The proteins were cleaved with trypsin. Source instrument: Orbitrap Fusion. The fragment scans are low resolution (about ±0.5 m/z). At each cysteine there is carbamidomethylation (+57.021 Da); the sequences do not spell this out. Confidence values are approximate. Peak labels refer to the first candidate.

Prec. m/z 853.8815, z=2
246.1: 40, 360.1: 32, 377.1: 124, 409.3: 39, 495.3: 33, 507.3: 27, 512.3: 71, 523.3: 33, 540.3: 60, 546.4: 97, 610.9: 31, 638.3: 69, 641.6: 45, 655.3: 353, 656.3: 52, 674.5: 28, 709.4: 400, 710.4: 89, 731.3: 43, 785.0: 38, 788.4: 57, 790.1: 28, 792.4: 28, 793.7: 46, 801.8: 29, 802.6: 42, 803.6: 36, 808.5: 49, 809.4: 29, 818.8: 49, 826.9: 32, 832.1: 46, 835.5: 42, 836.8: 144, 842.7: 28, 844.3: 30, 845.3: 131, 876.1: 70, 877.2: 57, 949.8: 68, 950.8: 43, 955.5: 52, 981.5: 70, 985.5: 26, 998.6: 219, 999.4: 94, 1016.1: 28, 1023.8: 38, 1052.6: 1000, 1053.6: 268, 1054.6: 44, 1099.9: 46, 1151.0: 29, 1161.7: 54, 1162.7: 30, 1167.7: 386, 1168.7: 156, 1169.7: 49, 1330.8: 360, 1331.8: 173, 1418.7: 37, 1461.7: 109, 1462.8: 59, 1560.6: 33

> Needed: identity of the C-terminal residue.
K, lysine.

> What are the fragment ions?
y9 (1052.6), y6 (709.4), y10 (1167.7), y11 (1330.8), b5 (655.3), y9 13C (1053.6), b8 (998.6), y11 13C (1331.8), y10 13C (1168.7), prec-H2O++ (845.3), b3 (377.1), y12 (1461.7), y5 (546.4), b8 13C (999.4), y6 13C (710.4), a4 (512.3), b8-NH3 (981.5), b5-NH3 (638.3), b4 (540.3), y12 13C (1462.8), b9 (1161.7), b5 13C (656.3), y7 (808.5), b2 (246.1), b11 (1418.7), b13 (1560.6), b4-NH3 (523.3), b3-NH3 (360.1), b9 13C (1162.7), y7 13C (809.4)

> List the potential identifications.
* MNMYDPFVYEQAAK (confident, 99%)

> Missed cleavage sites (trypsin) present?
No missed sites.